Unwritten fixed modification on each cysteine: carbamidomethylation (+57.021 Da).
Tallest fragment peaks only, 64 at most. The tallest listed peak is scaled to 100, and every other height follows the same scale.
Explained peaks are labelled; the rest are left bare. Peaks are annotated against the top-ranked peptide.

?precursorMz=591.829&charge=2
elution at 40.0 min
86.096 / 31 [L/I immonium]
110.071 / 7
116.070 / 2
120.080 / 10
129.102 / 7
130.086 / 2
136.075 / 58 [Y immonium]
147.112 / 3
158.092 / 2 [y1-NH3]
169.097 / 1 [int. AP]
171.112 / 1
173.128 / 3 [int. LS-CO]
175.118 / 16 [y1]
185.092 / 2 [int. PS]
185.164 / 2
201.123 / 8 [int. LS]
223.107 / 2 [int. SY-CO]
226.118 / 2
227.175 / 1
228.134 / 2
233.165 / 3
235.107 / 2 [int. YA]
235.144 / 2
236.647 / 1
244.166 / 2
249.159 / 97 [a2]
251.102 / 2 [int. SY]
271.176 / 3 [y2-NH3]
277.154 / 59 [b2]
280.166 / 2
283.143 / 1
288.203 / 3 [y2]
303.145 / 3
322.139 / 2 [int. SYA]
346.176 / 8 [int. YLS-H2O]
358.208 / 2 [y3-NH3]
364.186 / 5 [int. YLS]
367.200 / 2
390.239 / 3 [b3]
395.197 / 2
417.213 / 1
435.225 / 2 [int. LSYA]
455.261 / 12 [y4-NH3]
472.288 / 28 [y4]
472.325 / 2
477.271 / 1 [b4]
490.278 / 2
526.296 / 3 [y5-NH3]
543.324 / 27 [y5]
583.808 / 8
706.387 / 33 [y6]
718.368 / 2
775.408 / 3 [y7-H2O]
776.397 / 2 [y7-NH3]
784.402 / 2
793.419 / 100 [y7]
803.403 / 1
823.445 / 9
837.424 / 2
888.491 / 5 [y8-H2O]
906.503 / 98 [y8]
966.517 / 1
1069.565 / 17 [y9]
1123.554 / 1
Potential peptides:
  IYLSYAPSLR	confident, 99%
Modifications: none
Molecular formula: C56H87N13O15
Calculated monoisotopic mass: 1181.6445 Da
Matched intensity: 88%
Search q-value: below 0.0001
Residues the ladder does not order: P7-S8

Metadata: Source organism: Prevotella intermedia ATCC 25611 = DSM 20706. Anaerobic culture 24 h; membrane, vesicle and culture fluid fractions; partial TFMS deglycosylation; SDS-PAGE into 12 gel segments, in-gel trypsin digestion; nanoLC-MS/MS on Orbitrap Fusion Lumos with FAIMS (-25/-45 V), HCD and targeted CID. Recorded for this sample: strain: ATCC 25611; medium: brain-heart infusion and tryptic soy broth with hemin, vitamin K and cysteine; time: 24 h growth. Digestion protease: trypsin. The instrument was Orbitrap Fusion Lumos.